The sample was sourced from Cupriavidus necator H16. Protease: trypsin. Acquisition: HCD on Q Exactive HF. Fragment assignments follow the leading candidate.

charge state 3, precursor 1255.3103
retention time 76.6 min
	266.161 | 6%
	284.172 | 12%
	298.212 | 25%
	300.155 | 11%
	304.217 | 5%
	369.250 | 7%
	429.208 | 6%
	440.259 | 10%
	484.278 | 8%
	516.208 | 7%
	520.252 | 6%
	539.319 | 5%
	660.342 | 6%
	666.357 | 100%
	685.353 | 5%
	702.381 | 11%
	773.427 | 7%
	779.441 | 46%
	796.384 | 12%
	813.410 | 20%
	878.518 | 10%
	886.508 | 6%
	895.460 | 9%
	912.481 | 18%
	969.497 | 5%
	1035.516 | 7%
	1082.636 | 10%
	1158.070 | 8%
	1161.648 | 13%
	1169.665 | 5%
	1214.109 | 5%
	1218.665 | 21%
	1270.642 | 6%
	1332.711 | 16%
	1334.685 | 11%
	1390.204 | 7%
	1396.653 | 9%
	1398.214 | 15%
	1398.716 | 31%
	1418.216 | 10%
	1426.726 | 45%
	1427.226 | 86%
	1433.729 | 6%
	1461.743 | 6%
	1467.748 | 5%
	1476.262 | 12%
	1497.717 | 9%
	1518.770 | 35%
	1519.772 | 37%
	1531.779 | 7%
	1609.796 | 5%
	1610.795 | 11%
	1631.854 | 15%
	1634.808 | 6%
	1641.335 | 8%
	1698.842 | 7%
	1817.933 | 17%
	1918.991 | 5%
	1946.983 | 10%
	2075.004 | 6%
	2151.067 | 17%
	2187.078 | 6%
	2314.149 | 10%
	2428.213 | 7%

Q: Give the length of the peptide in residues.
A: Length: 35 residues.

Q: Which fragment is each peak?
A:
ion	m/z
y2+ +HK	284.172
y4+ +GV	440.259
y6+ +PE	666.357
y7+ +L	779.441
y8+ +V	878.518
y10+ +PW	1161.648
y11+ +G	1218.665
y12+ +N	1332.711
y13+ +E	1461.743
y14+ +G	1518.770
y15+ +L	1631.854
y19+	2151.067
y20+ +Y	2314.149
y21++ +L	1214.109
y22++ +L	1270.642
y25++ +PGT	1398.214
y26++ +G	1426.726
y27++ +V	1476.262
b3+ +ALL	298.212
b4+ +A	369.250
b5+ +D	484.278
b7+ +SN	685.353
b8+ +Q	813.410
b9+ +V	912.481
b10+ +G	969.497
b18+	1817.933
b19+ +E	1946.983
y2-H2O+	266.161
y26-NH3++	1418.216
y27-NH3++	1467.748
y28-NH3++	1531.779
b8-NH3+	796.384
b9-NH3+	895.460
a19+	1918.991
LAD internal	300.155
SNQV internal	429.208
PEGVH internal	520.252
y25++ isotope	1398.716
y26++ isotope	1427.226
y14+ isotope	1519.772

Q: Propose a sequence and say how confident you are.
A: {"ALLADSNQVGPGTLLYGFEWLGENGPWVLPEGVHK": "confident"}